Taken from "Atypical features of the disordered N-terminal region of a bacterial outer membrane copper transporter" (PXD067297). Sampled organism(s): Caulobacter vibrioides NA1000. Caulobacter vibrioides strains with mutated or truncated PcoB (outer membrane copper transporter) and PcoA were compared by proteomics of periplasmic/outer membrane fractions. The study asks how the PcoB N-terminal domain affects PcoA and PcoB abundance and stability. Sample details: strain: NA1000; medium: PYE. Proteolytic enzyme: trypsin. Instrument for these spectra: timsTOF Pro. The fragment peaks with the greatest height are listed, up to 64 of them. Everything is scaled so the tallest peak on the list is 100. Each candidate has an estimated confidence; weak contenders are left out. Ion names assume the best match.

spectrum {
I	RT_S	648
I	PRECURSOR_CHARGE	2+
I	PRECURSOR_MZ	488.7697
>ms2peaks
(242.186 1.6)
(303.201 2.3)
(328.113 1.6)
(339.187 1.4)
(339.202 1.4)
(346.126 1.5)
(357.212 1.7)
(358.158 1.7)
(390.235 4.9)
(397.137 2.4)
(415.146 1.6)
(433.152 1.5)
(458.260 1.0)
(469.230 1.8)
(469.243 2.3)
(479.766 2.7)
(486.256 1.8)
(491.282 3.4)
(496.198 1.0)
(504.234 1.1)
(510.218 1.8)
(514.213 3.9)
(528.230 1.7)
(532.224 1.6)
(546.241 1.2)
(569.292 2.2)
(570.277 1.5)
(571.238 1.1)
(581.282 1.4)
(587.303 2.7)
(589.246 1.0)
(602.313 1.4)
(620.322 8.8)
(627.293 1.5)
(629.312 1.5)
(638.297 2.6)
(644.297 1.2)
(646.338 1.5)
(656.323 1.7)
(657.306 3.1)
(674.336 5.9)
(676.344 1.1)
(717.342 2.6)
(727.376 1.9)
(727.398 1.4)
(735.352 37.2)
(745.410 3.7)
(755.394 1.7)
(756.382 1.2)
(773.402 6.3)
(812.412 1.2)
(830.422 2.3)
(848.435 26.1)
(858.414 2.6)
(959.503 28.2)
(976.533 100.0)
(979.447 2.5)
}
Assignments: y3 = 303.20 | y4 = 390.24 | y5 = 491.28 | y6 = 620.32 | y7 = 735.35 | y8 = 848.44 | b2 = 242.19 | b3 = 357.21 | b4 = 486.26 | b5 = 587.30 | b6 = 674.34 | b7 = 773.40 | b8 = 830.42 | y6-H2O = 602.31 | y7-H2O = 717.34 | b3-H2O = 339.20 | b4-NH3 = 469.23 | b5-H2O = 569.29 | b5-NH3 = 570.28 | b6-H2O = 656.32 | b6-NH3 = 657.31 | b7-H2O = 755.39 | b7-NH3 = 756.38 | b8-H2O = 812.41 | a4 = 458.26 | a6 = 646.34 | a7 = 745.41 | prec-H2O 2+ = 479.77 | prec = 976.53 | internal-DET-H2O = 328.11 | internal-DET = 346.13 | internal-LDE = 358.16
Top candidate: KLDETSVGK
Confidence: very strong
Elemental formula: C41H73N11O16; Intensity explained: 77%; Protein match: Uncharacterized protein (CCNA_03557, A0A0H3CBW5); Location: 219-227; Observed mass: 975.525 Da